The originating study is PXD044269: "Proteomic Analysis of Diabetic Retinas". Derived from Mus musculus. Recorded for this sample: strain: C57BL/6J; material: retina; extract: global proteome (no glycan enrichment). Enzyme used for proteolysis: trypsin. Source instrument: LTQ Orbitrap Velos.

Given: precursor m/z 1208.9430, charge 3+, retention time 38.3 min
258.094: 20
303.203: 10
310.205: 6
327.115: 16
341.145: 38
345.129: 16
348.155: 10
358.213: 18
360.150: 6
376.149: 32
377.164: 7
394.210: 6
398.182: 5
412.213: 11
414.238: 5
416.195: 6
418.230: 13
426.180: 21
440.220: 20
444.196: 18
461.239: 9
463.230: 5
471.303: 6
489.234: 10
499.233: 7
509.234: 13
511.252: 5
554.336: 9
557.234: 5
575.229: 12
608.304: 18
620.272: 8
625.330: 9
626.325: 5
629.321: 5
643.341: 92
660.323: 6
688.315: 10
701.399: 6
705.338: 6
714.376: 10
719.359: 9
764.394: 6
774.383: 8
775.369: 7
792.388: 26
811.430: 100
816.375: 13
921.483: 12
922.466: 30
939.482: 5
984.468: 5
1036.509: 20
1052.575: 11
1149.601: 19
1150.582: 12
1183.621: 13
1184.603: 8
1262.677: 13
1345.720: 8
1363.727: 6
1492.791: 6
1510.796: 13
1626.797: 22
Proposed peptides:
1. KLGDNTYPFLLTFPDYLPC[+57.0215]SVMLQPAPQDVGK | 0.99
Chemical formula: C167H254N38O48S2
Error: +0.8 ppm
Bonds covered: 17 of 31
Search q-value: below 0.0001
Protein: S-arrestin (Sag, P20443)
Position in protein: 111-142
Organism: Mus musculus
Measured neutral mass: 3623.807 Da
Assignments: y8 = 811.430, y6 = 643.341, PQD internal = 341.145, PDY internal = 376.149, y9-NH3 = 922.466, b7 = 792.388, y15 = 1626.797, b9 = 1036.509, b10 = 1149.601, PAPQDV internal = 608.304, PFL internal = 358.213, y4 = 418.230, PAPQD internal = 509.234, b11 = 1262.677, y11 = 1183.621, b13 = 1510.796, PC[+57.0215]SVM internal = 575.229, y9-H2O = 921.483, y10 = 1052.575, y7 = 714.376, PDYL internal = 489.234, y3 = 303.203, PC[+57.0215]SVML internal = 688.315, y6-H2O = 625.330, y9-H2O++ = 461.239, b12-H2O = 1345.720, b7-H2O = 774.383, b7-NH3 = 775.369, QPAP internal = 394.210, b12 = 1363.727, a7 = 764.394, b13-H2O = 1492.791, b6 = 629.321, b5-NH3 = 511.252, y9 = 939.482, b4 = 414.238